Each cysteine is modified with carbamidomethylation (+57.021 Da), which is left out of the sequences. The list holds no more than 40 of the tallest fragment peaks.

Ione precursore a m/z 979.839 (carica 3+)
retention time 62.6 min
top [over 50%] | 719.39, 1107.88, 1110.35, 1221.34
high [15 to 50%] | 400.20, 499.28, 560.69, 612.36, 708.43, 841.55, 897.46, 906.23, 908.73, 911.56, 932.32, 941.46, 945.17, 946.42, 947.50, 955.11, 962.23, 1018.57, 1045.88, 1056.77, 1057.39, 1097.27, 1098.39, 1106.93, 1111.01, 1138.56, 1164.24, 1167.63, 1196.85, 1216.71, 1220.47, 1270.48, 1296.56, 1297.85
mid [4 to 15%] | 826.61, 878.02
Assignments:
719.39	y(7)
946.42	y(9)
1056.77	y(21)++
1106.93	y(22)++
1220.47	y(24)++
400.20	b(4)
499.28	b(5)
612.36	b(6)
826.61	b(8)
1110.35	b(22)++
1138.56	b(23)++
1296.56	b(26)++
708.43	b(7)-NH3
1216.71	y(12) or b(12)
Candidate: GLDNVILTPHVGGSTMEAQANIGSEVAEK, 90%
Molecular formula: C124H205N35O45S
Matched intensity: 36%
Bonds covered: 9 of 28
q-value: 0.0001

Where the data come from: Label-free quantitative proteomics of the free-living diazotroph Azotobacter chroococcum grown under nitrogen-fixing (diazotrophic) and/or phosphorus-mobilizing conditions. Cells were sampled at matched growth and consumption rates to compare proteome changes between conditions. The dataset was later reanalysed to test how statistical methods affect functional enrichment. The sample: organism: Azotobacter chroococcum; strain: NCIMB 8003; material: cells. The digest was prepared with trypsin. The instrument was Orbitrap Fusion, and the fragmentation method was CID. Fragment masses are of low resolution, good to about 0.5 m/z.